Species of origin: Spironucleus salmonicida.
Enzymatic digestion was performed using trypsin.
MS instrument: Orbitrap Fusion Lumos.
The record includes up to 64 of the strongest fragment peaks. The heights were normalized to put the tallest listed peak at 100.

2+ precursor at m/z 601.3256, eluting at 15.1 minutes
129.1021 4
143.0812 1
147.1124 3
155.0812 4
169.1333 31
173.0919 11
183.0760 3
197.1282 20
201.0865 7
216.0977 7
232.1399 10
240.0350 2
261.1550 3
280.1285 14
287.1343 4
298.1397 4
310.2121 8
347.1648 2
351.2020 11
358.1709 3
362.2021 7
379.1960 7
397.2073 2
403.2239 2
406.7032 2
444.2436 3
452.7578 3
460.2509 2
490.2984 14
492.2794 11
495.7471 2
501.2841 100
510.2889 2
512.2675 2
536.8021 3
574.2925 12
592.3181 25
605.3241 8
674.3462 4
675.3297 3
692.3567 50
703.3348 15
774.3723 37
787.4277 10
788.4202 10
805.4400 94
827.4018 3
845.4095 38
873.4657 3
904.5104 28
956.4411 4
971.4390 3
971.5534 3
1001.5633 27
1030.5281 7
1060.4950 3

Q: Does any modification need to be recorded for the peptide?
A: No modification to report.

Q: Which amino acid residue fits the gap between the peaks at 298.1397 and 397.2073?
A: That is a gap of 99.0676, so it matches valine (V) (residue mass 99.0684).

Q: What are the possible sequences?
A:
  EAPVLSDKTNK (firm, 99%)

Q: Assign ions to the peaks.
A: y(1)-H2O (129.1021); y(1) (147.1124); int PV-CO (169.1333); a(2) (173.0919); b(2)-H2O (183.0760); int PV (197.1282); b(2) (201.0865); int TN (216.0977); y(2) (261.1550); b(3)-H2O (280.1285); b(3) (298.1397); int PVL (310.2121); y(3) (362.2021); b(4)-H2O (379.1960); b(4) (397.2073); y(7)++ (403.2239); y(8)-NH3++ (444.2436); y(8)++ (452.7578); y(4) (490.2984); b(5)-H2O (492.2794); y(9)++ (501.2841); b(5) (510.2889); int PVLSD (512.2675); y(10)++ (536.8021); parent-H2O++ (592.3181); y(5) (605.3241); y(6)-H2O (674.3462); y(6)-NH3 (675.3297); y(6) (692.3567); y(7)-H2O (787.4277); y(7)-NH3 (788.4202); y(7) (805.4400); y(8) (904.5104); y(9) (1001.5633)

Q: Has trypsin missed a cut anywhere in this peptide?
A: Yes, 1; the enzyme did not cut after K8.